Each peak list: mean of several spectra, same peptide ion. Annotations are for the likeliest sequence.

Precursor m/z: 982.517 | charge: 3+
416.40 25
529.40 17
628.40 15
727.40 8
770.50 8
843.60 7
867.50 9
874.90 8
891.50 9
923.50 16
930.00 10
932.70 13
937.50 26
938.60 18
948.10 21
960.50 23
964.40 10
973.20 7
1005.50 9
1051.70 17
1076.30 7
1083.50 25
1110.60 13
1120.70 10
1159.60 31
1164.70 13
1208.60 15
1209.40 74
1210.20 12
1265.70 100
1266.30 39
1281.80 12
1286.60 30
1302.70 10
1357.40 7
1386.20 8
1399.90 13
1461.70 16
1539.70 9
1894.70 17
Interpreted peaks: y4 416.40 | y5 529.40 | y6 628.40 | y7 727.40 | y9 937.50 | y10 1051.70 | y11 1164.70 | b12 1539.70 | b12(2+) 770.50 | b14(2+) 891.50 | b15 1894.70 | b15(2+) 948.10 | b19(2+) 1159.60 | b20(2+) 1209.40 | b21(2+) 1265.70 | y9 iso1 938.60
Putative peptide: LYSVYVDC[+57.0215]QFTYLEINPLVVIPTAK [0.90]
Modifications: carbamidomethylation on C8 | Elemental formula: C139H213N29O39S | Monoisotopic mass: 2944.5296 Da | Intensity explained: 55% | Protein: Probable ATP-citrate synthase subunit 2 (SPAC22A12.16, O13907) | Species: Schizosaccharomyces pombe | Order not shown by the fragments: L1-Y12, L13-E14, P17-L18, P22-K25

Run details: Species: Schizosaccharomyces pombe. Fragmentation used: CID. The fragment scans are low resolution (about ±0.5 m/z).